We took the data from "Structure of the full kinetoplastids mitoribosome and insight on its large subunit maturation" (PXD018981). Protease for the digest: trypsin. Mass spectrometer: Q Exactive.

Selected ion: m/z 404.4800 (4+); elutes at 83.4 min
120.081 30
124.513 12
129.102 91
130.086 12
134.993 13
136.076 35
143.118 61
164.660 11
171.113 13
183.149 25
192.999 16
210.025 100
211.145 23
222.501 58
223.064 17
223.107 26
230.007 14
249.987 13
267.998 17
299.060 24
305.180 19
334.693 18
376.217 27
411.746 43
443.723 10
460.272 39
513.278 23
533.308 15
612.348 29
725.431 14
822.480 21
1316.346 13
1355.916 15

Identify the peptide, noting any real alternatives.
GLFKSYPPLVHASAK (0.99)

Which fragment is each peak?
120.081 -> immonium F, 129.102 -> y1-H2O, 130.086 -> y1-NH3, 136.076 -> immonium Y, 143.118 -> a2, 171.113 -> b2, 183.149 -> int(PL-CO), 211.145 -> int(PL), 305.180 -> y3, 376.217 -> y4, 411.746 -> y8(2+), 460.272 -> y9(2+), 513.278 -> y5, 533.308 -> b5, 612.348 -> y6, 725.431 -> y7, 822.480 -> y8

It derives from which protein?
Uncharacterized protein (C3747_146g35, A0A2V2W7M5, Trypanosoma cruzi), residues 404 to 418 (not unique: other genes encoding it, 2).

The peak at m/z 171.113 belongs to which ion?
m/z 171.113, ion b2, the first 2 residues (GL), charge 1+.